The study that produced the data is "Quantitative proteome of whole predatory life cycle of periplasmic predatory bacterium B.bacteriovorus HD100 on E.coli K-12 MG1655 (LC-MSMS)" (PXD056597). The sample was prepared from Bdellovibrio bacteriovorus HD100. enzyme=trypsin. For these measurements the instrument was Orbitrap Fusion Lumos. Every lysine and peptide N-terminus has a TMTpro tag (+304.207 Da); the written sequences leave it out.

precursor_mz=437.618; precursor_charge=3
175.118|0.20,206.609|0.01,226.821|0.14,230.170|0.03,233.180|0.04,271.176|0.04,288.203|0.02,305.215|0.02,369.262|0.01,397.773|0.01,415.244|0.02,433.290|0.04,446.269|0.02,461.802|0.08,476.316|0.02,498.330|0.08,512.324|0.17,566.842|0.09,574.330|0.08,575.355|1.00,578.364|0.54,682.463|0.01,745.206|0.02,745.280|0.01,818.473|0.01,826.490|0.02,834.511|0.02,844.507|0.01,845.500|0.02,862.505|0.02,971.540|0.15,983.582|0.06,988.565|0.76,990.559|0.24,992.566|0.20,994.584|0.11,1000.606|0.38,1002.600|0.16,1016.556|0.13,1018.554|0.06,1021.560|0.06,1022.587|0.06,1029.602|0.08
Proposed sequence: KGAGTLR (confidence 0.90)
Modified residues: only the fixed ones
Molecular formula: C45[13C]14H105N13[15N]4O15
Calculated mass: 1309.8327 Da
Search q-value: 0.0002
Marked peaks:
m/z 175.118: y1
m/z 271.176: y2-17
m/z 288.203: y2
m/z 305.215: intact tag
m/z 369.262: b1^2+
m/z 397.773: b2^2+
m/z 433.290: b3^2+
m/z 446.269: y4
m/z 461.802: b4^2+
m/z 512.324: b5^2+
m/z 574.330: y6